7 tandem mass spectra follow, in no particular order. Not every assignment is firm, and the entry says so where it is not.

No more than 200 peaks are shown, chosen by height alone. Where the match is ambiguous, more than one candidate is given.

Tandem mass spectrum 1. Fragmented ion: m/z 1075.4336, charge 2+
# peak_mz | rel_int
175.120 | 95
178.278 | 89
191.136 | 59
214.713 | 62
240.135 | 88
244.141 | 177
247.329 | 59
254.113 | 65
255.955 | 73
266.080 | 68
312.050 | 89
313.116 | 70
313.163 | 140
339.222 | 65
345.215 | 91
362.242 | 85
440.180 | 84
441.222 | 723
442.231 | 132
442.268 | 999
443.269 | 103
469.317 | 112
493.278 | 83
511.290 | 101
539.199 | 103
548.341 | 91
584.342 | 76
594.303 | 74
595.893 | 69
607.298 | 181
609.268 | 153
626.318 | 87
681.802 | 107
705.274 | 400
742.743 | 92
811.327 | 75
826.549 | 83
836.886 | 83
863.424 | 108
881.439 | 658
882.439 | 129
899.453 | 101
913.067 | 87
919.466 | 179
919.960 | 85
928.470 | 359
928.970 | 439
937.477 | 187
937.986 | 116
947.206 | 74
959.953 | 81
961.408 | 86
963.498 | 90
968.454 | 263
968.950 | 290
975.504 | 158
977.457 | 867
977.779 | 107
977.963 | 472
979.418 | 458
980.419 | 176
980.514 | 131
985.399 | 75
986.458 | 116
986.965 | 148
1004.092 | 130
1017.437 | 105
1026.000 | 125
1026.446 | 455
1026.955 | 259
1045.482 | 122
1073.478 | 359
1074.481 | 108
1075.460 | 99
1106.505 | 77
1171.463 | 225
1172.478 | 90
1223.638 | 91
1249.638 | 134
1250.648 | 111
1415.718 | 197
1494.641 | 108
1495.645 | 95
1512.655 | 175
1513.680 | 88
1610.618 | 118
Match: RSS(+79.97)QPS(+79.97)PTAVPASDS(+79.97)PPTK (85%); else RS(+79.97)SQPS(+79.97)PTAVPASDS(+79.97)PPTK (10%)
Modified residues: phosphorylation on S3, phosphorylation on S6 and phosphorylation on S15
Elemental formula: C80H135N24O39P3
Mass error: -0.2 ppm
Stretches of unproven order: R1-S2, S3-Q4, P5-V10, P11-A12, S13-D14, P17-K19
Fragment annotation, assuming the first: 345.215 y_3; 442.268 y_4; 609.268 y_5; 811.327 y_7; 979.418 y_9; 244.141 b_2; 539.199 b_4; 1171.463 b_10; 511.290 y_5-98; 626.318 y_6-98; 881.439 y_9-98; 961.408 y_9-18; 980.514 y_10-98; 1249.638 y_13-98; 313.163 b_3-98; 441.222 b_4-98; 705.274 b_6-98; 1073.478 b_10-98; 1610.618 b_15-98; 1026.446 prec-98(2+); 442.231 b_4-98 iso1; 443.269 y_4 iso1; 882.439 y_9-98 iso1; 980.419 y_9 iso1; 1026.955 prec-98(2+) iso1; 1074.481 b_10-98 iso1; 1172.478 b_10 iso1; 1250.648 y_13-98 iso1

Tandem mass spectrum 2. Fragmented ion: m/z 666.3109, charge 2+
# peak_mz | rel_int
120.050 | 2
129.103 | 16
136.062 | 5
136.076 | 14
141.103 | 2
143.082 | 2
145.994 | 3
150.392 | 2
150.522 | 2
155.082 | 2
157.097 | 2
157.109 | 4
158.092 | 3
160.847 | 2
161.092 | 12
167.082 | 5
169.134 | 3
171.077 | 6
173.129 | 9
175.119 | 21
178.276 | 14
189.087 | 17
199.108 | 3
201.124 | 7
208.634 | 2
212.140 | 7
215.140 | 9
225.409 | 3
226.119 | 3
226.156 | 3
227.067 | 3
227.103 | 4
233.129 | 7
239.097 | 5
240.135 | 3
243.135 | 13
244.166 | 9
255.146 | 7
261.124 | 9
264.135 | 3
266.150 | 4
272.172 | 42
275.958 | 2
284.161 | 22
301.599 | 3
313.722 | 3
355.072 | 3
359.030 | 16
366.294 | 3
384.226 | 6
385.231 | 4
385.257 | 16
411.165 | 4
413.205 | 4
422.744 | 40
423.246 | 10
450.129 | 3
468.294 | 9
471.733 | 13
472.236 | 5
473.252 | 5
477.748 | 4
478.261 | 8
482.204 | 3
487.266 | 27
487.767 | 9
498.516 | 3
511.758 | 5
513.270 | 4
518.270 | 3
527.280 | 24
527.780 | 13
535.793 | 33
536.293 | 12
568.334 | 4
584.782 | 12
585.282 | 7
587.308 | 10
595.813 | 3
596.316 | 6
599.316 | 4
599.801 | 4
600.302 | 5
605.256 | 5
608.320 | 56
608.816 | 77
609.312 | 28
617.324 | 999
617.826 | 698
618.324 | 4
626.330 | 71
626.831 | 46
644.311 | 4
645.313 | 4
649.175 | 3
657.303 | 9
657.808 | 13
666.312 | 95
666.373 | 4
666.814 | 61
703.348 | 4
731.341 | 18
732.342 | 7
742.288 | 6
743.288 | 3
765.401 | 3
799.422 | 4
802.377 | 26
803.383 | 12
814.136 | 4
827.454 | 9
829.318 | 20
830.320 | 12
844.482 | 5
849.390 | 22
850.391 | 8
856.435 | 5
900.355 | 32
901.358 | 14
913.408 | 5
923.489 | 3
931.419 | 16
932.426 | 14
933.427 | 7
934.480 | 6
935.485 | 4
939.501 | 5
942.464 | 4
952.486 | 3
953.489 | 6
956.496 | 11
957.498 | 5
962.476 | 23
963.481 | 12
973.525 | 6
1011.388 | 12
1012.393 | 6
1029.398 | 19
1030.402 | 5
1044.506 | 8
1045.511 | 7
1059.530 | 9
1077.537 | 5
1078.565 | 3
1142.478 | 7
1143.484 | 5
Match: YPEGYRT(+79.97)LPR (99%)
Modified residues: phosphorylation on T7
Elemental formula: C57H87N16O19P
Mass error: +0.1 ppm
Stretches of unproven order: G4-T7
Fragment annotation: 175.119 y_1; 272.172 y_2; 385.257 y_3; 942.464 y_7; 471.733 y_7(2+); 584.782 y_9(2+); 261.124 b_2; 157.109 y_1-18; 158.092 y_1-17; 255.146 y_2-17; 468.294 y_4-98; 844.482 y_7-98; 422.744 y_7-98(2+); 973.525 y_8-98; 487.266 y_8-98(2+); 535.793 y_9-98(2+); 849.390 b_7-98; 962.476 b_8-98; 1059.530 b_9-98; 233.129 a_2; 617.324 prec-98(2+); 657.303 prec-18(2+); 666.312 prec(2+); 199.108 int PE-28; 227.103 int PE; 136.076 Imm-Y; 423.246 y_7-98(2+) iso1; 472.236 y_7(2+) iso1; 487.767 y_8-98(2+) iso1; 536.293 y_9-98(2+) iso1; 585.282 y_9(2+) iso1; 617.826 prec-98(2+) iso1; 618.324 prec-98(2+) iso2; 657.808 prec-18(2+) iso1; 666.814 prec(2+) iso1; 850.391 b_7-98 iso1; 963.481 b_8-98 iso1

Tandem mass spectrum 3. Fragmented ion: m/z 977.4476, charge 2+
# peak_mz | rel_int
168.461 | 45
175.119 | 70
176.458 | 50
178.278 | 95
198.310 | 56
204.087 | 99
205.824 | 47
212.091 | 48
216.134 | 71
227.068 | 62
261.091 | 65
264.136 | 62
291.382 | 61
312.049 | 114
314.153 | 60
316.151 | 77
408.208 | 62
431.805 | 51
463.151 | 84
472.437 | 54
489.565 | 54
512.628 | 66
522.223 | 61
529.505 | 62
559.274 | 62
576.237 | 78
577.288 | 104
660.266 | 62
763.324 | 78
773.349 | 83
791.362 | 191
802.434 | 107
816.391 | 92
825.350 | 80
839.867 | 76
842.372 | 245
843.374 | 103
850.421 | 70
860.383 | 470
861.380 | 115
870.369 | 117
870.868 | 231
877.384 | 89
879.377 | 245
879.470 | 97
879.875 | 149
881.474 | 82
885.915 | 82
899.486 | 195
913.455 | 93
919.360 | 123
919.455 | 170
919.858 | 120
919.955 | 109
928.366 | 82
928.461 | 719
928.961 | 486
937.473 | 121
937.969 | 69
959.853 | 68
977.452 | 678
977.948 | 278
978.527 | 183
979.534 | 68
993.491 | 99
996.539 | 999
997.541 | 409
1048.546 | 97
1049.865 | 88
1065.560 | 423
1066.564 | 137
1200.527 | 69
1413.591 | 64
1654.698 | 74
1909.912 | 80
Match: LSMEDSKS(+79.97)PPPKATEEK (98%)
Modified residues: phosphorylation on S8
Elemental formula: C79H133N20O33PS
Mass error: +0.2 ppm
Stretches of unproven order: L1-S2, M3-D5, S6-K7, P11-K12, A13-E15, E16-K17
Fragment annotation: 577.288 y_5; 802.434 y_7; 899.486 y_8; 996.539 y_9; 877.384 y_15(2+); 576.237 b_5; 791.362 b_7; 839.867 b_15(2+); 559.274 y_5-18; 881.474 y_8-18; 1065.560 y_10-98; 314.153 b_3-18; 773.349 b_7-18; 860.383 b_8-98; 928.461 prec-98(2+); 977.452 prec(2+); 216.134 int SK; 261.091 int ME; 463.151 int SMED; 861.380 b_8-98 iso1; 928.961 prec-98(2+) iso1; 977.948 prec(2+) iso1; 997.541 y_9 iso1; 1066.564 y_10-98 iso1

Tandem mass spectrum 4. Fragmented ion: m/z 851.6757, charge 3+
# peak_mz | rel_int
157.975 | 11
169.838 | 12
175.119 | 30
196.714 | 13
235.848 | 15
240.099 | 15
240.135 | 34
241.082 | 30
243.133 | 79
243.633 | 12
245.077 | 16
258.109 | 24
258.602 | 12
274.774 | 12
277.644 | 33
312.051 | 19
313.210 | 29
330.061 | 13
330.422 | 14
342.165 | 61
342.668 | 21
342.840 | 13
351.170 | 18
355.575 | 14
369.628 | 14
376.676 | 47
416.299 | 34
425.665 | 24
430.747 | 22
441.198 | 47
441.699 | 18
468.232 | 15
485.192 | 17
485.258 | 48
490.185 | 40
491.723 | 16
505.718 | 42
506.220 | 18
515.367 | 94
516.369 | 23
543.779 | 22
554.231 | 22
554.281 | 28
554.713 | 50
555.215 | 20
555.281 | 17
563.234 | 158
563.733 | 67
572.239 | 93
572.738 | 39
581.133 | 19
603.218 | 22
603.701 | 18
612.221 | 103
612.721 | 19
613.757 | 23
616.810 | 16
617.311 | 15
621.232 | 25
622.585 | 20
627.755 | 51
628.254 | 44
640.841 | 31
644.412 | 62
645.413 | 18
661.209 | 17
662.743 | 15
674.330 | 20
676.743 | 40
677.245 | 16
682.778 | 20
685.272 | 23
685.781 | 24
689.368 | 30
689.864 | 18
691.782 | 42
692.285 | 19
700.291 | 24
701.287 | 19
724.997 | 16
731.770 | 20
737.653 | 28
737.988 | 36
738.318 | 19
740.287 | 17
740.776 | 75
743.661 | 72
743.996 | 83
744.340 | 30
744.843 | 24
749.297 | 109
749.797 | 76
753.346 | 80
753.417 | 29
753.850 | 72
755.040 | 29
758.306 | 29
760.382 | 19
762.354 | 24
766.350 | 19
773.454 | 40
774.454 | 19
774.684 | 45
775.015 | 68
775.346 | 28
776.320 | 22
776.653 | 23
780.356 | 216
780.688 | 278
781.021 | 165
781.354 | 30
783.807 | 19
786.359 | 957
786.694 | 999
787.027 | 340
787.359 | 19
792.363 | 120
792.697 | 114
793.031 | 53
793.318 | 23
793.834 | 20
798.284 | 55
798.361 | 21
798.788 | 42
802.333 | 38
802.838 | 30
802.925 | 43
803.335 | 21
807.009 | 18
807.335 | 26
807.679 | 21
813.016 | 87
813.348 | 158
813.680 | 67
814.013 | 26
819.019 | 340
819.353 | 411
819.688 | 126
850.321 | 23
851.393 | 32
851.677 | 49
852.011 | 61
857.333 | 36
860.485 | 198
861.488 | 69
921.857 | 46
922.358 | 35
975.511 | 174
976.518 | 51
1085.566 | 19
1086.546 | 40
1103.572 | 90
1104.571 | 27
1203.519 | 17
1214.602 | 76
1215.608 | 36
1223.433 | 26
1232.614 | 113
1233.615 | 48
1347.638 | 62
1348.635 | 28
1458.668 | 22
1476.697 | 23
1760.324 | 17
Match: RRGDS(+79.97)ES(+79.97)EEDEQDSEEVRLK (99%)
Modified residues: phosphorylation on S5 and phosphorylation on S7
Elemental formula: C93H155N31O49P2
Mass error: -0.5 ppm
Stretches of unproven order: G3-D4, S5-E8, R18-K20
Fragment annotation: 416.299 y_3; 515.367 y_4; 644.412 y_5; 773.454 y_6; 860.485 y_7; 430.747 y_7(2+); 975.511 y_8; 1103.572 y_9; 1232.614 y_10; 616.810 y_10(2+); 1347.638 y_11; 674.330 y_11(2+); 1476.697 y_12; 313.210 b_2; 485.258 b_4; 243.133 b_4(2+); 603.701 b_9(2+); 661.209 b_10(2+); 1085.566 y_9-18; 1086.546 y_9-17; 543.779 y_9-17(2+); 1214.602 y_10-18; 1458.668 y_12-18; 468.232 b_4-17; 554.281 b_5-98; 277.644 b_5-98(2+); 342.165 b_6-98(2+); 425.665 b_7-98(2+); 490.185 b_8-98(2+); 554.713 b_9-98(2+); 1223.433 b_10-98; 612.221 b_10-98(2+); 676.743 b_11-98(2+); 740.776 b_12-98(2+); 798.284 b_13-98(2+); 819.019 prec-98(3+); 851.677 prec(3+); 243.633 b_4(2+) iso1; 342.668 b_6-98(2+) iso1; 516.369 y_4 iso1; 555.215 b_9-98(2+) iso1; 555.281 b_5-98 iso1; 612.721 b_10-98(2+) iso1; 617.311 y_10(2+) iso1; 645.413 y_5 iso1; 677.245 b_11-98(2+) iso1; 774.454 y_6 iso1; 798.788 b_13-98(2+) iso1; 819.353 prec-98(3+) iso1; 819.688 prec-98(3+) iso2; 852.011 prec(3+) iso1; 861.488 y_7 iso1; 976.518 y_8 iso1; 1104.571 y_9 iso1; 1215.608 y_10-18 iso1; 1233.615 y_10 iso1; 1348.635 y_11 iso1

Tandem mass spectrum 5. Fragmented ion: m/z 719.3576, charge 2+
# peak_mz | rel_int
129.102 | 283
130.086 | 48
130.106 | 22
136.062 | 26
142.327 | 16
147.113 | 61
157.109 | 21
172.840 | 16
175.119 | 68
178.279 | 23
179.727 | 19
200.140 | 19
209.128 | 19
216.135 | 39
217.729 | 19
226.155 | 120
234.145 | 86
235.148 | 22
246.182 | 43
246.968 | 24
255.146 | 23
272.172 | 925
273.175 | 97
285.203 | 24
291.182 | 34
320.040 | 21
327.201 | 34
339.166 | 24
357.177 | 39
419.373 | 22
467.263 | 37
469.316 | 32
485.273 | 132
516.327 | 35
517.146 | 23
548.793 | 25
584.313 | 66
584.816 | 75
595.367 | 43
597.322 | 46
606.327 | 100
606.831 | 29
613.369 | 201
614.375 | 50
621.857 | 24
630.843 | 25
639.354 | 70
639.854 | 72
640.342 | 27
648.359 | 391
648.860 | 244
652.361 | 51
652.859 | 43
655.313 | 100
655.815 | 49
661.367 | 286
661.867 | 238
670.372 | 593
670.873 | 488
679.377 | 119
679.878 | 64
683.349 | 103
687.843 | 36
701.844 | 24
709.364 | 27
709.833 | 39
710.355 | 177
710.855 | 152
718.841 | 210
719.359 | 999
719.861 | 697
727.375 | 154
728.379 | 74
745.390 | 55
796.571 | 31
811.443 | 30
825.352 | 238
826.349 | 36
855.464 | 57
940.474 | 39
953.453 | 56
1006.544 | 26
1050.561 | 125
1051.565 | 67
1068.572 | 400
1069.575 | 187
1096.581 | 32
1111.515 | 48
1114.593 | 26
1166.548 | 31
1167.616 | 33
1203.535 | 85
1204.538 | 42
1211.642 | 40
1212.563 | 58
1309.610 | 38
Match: KPTSAKPSSTT(+79.97)PR (60%); else KPTSAKPS(+79.97)STTPR (15%); else KPTSAKPSS(+79.97)TTPR (15%); else KPTSAKPSST(+79.97)TPR (5%)
Fragment annotation, assuming the first: 175.119 y_1; 272.172 y_2; 825.352 y_7; 953.453 y_8; 1111.515 y_10; 1212.563 y_11; 1309.610 y_12; 655.313 y_12(2+); 226.155 b_2; 327.201 b_3; 485.273 b_5; 613.369 b_6; 1166.548 b_11; 157.109 y_1-18; 255.146 y_2-17; 727.375 y_7-98; 855.464 y_8-98; 1114.593 y_11-98; 1211.642 y_12-98; 606.327 y_12-98(2+); 209.128 b_2-17; 467.263 b_5-18; 1068.572 b_11-98; 670.372 prec-98(2+); 710.355 prec-18(2+); 719.359 prec(2+); 200.140 int AK; 357.177 int PTSA; 273.175 y_2 iso1; 606.831 y_12-98(2+) iso1; 614.375 b_6 iso1; 655.815 y_12(2+) iso1; 670.873 prec-98(2+) iso1; 710.855 prec-18(2+) iso1; 719.861 prec(2+) iso1; 728.379 y_7-98 iso1; 826.349 y_7 iso1; 1069.575 b_11-98 iso1

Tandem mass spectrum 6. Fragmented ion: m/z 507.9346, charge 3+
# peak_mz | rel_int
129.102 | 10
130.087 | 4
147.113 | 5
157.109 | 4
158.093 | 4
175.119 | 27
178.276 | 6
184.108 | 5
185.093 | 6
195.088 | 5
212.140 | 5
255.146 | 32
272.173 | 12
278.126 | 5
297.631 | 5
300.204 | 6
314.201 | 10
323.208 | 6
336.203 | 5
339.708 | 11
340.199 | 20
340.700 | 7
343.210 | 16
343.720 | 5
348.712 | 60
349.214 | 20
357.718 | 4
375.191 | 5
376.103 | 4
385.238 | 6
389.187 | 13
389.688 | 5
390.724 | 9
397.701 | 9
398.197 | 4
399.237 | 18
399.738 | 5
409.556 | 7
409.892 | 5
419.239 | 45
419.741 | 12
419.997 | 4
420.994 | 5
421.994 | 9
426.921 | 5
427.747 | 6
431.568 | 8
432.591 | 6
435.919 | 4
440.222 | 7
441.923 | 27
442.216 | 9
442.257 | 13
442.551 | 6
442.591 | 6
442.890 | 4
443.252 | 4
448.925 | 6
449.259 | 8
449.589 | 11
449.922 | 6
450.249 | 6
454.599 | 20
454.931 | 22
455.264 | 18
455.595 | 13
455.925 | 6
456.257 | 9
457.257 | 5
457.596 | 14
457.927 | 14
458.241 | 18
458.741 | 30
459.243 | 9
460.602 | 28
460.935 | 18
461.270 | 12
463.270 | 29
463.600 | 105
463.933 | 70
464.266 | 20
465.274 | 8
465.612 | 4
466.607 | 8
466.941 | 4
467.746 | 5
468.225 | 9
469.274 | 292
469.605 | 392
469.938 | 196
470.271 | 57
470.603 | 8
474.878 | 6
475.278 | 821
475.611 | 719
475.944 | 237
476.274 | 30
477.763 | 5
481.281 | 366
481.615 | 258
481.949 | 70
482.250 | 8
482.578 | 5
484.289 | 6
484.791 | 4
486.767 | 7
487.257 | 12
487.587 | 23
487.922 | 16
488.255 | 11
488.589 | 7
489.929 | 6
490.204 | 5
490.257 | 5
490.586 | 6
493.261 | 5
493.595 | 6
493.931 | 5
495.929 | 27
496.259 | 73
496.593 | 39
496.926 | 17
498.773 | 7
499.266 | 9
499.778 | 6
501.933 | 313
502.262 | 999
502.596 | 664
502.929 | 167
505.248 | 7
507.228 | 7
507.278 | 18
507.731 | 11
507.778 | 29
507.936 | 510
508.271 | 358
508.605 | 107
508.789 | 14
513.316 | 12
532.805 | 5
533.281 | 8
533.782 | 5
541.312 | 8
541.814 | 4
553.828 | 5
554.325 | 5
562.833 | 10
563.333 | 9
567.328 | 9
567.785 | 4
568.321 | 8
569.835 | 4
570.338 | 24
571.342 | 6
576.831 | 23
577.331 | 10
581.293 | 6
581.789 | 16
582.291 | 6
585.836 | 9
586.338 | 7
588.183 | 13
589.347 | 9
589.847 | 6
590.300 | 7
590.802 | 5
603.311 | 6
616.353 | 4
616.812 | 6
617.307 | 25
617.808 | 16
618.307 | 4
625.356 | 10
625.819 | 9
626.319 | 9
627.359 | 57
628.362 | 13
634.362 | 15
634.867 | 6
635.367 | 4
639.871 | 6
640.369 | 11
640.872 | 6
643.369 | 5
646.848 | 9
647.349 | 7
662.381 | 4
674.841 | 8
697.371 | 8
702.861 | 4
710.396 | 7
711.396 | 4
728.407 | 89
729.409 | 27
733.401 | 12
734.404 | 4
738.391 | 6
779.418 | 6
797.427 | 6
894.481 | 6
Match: unassigned

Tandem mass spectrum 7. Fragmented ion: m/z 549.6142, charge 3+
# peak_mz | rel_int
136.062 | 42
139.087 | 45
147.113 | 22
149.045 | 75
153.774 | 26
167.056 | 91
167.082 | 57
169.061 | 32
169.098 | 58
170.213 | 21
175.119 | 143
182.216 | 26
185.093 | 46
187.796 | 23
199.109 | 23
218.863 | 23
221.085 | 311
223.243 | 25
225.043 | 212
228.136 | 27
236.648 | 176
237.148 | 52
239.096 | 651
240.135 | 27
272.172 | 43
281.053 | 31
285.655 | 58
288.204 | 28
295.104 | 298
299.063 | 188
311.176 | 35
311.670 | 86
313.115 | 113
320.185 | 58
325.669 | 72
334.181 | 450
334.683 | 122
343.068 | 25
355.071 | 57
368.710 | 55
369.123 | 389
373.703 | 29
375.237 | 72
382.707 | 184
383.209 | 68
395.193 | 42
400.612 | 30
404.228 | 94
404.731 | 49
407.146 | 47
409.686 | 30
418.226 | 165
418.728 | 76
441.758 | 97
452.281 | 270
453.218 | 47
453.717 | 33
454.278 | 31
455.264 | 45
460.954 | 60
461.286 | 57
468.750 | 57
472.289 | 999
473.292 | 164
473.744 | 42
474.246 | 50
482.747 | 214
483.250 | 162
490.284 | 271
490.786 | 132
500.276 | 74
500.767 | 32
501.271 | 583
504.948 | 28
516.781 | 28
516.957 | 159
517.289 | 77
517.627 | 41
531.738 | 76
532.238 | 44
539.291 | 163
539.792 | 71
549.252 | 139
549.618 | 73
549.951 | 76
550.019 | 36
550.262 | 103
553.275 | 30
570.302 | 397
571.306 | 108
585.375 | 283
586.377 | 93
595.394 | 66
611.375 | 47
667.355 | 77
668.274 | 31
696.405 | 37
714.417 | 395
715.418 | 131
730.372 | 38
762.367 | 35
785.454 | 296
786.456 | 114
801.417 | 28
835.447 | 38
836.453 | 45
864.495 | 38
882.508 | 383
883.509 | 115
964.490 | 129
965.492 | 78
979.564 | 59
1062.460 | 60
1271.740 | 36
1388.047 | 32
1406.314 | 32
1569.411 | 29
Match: KRSES(+79.97)PPAELPSLR (90%); else KRS(+79.97)ESPPAELPSLR (5%)
Modified residues: phosphorylation on S5
Elemental formula: C67H116N21O25P
Mass error: +1.1 ppm
Stretches of unproven order: K1-S5
Fragment annotation, assuming the first: 175.119 y_1; 288.204 y_2; 375.237 y_3; 472.289 y_4; 236.648 y_4(2+); 585.375 y_5; 714.417 y_6; 785.454 y_7; 882.508 y_8; 441.758 y_8(2+); 979.564 y_9; 490.284 y_9(2+); 668.274 b_5; 1062.460 b_9; 531.738 b_9(2+); 454.278 y_4-18; 455.264 y_4-17; 228.136 y_4-17(2+); 696.405 y_6-18; 864.495 y_8-18; 570.302 b_5-98; 285.655 b_5-98(2+); 667.355 b_6-98; 334.181 b_6-98(2+); 382.707 b_7-98(2+); 835.447 b_8-98; 418.226 b_8-98(2+); 964.490 b_9-98; 482.747 b_9-98(2+); 539.291 b_10-98(2+); 516.957 prec-98(3+); 549.618 prec(3+); 167.082 int PS-18; 169.098 int PA; 185.093 int PS; 395.193 int PPAE; 237.148 y_4(2+) iso1; 334.683 b_6-98(2+) iso1; 383.209 b_7-98(2+) iso1; 418.728 b_8-98(2+) iso1; 473.292 y_4 iso1; 483.250 b_9-98(2+) iso1; 490.786 y_9(2+) iso1; 517.289 prec-98(3+) iso1; 517.627 prec-98(3+) iso2; 532.238 b_9(2+) iso1; 539.792 b_10-98(2+) iso1; 549.951 prec(3+) iso1; 571.306 b_5-98 iso1; 586.377 y_5 iso1; 715.418 y_6 iso1; 786.456 y_7 iso1; 883.509 y_8 iso1; 965.492 b_9-98 iso1

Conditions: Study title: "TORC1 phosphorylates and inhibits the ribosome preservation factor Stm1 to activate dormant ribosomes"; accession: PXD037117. Species in the dataset: Saccharomyces cerevisiae and Homo sapiens. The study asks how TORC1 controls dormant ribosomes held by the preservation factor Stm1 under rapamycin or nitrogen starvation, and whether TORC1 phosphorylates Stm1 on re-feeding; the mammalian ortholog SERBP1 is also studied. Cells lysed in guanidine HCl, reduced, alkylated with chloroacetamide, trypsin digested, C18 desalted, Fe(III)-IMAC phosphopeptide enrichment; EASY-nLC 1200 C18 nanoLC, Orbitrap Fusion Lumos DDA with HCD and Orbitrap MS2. The instrument used was Orbitrap Fusion Lumos.